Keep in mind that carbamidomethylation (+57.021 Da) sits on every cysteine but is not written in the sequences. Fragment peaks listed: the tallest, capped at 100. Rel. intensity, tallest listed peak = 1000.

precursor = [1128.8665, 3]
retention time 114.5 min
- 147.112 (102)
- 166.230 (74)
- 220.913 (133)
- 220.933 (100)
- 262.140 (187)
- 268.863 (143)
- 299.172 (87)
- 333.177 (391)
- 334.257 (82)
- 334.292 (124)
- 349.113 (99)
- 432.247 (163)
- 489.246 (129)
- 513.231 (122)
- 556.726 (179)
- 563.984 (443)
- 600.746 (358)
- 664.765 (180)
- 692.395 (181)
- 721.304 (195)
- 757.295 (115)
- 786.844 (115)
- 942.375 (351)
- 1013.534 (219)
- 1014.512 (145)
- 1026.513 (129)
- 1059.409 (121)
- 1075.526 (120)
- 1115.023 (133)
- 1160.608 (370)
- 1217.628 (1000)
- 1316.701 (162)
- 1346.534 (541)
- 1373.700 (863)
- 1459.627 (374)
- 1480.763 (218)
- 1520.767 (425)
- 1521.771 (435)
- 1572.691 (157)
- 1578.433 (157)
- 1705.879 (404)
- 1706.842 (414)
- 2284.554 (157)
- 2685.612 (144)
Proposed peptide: [Carbamyl]-M[Oxidation]TEAQEDGQSTSELIGQFGVGFYSAFLVADK, 90%
Modified residues: carbamylation on the N-terminus and oxidation on M1
Calculated mass: 3383.5504 Da
Precursor mass error: +8.1 ppm
Explained intensity: 46%
Source protein: Endoplasmin (HSP90B1, P14625)
Position in protein: 178-208
Taxon: Homo sapiens
Neutral mass: 3383.578 Da
Order taken from the database: M1-I15, G16-Q17, Y23-A25, F26-L27
Ion assignments:
* 1217.628 = y11
* 1373.700 = y13
* 1521.771 = y14+i
* 1520.767 = y14
* 1705.879 = y16
* 333.177 = y3
* 1160.608 = y10
* 1013.534 = y9
* 262.140 = y2
* 692.395 = y6
* 432.247 = y4
* 1316.701 = y12
* 147.112 = y1
* 299.172 = internal IGQ

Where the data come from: In terms of species, the sample is from Homo sapiens. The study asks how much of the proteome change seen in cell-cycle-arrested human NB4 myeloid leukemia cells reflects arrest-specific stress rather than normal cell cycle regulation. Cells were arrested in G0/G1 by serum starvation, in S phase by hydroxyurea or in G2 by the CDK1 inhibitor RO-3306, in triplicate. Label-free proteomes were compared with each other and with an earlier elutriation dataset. Sample details: strain: NB4; material: cells; medium: RPMI-1640; method: label-free nanoLC-MS/MS, Q Exactive, Top10 HCD. Proteins were proteolysed with trypsin. The experiment used HCD for fragmentation.